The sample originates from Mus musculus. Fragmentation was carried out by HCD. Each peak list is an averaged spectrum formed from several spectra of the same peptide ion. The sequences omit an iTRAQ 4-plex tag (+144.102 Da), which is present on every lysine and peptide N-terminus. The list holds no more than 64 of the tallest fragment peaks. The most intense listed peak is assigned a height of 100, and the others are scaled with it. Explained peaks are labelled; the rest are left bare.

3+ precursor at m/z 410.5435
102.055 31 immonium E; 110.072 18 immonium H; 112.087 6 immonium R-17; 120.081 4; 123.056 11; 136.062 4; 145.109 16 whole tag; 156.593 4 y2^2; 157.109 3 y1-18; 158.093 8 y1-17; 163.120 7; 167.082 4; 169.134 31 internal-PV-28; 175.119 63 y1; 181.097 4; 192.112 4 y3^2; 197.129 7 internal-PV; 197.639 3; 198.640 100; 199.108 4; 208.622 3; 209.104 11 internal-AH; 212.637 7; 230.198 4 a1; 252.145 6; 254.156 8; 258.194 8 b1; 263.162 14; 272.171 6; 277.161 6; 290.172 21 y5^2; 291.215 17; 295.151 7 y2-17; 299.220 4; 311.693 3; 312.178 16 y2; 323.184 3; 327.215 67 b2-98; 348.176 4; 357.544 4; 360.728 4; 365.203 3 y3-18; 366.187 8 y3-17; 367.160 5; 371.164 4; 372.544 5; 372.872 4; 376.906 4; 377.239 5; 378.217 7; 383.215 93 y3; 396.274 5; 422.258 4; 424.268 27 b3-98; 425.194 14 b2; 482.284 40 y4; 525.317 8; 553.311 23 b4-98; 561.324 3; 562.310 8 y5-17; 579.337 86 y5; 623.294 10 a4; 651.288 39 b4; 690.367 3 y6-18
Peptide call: LS[+79.9663]PEPVAHR (prob. 0.99)
Modifications: phosphorylation on S2
Explained intensity: 71%
Bonds covered: 7 of 8
Protein: Smad nuclear-interacting protein 1 (Snip1, Q8BIZ6)
Location: 32-40
Organism: Mus musculus
Order not shown by the fragments: P3-E4